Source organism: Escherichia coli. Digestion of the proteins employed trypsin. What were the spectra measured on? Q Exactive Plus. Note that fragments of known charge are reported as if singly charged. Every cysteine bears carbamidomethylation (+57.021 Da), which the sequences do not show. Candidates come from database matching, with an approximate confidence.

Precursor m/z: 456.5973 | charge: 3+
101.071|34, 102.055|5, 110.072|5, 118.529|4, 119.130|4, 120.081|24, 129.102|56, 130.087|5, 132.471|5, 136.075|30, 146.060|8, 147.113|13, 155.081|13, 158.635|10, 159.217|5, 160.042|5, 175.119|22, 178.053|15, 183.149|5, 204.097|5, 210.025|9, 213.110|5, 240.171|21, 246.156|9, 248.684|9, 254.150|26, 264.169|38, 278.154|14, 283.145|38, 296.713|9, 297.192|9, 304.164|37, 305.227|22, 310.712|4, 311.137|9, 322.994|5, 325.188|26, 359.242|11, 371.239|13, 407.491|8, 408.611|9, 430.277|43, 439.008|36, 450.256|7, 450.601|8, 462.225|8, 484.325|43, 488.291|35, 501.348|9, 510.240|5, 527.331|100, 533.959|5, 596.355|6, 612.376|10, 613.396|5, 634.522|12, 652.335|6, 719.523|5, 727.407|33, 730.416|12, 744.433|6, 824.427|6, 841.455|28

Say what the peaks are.
- immonium Q, 101.07
- y1, 175.12
- y2, 246.16
- y5++, 264.17
- y3, 359.24
- b3, 371.24
- y4, 430.28
- b4, 484.33
- y5, 527.33
- b5, 612.38
- b6, 727.41
- b7-NH3, 824.43
- b7, 841.46

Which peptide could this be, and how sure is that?
RLTLQDNPAIAR 99%

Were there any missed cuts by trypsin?
Count: 1. Location: after R1.

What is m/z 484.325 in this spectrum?
The peak at m/z 484.325 is b4: the first 4 residues (RLTL), charge 1+.

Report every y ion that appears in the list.
y1, y2, y3, y4 and y5.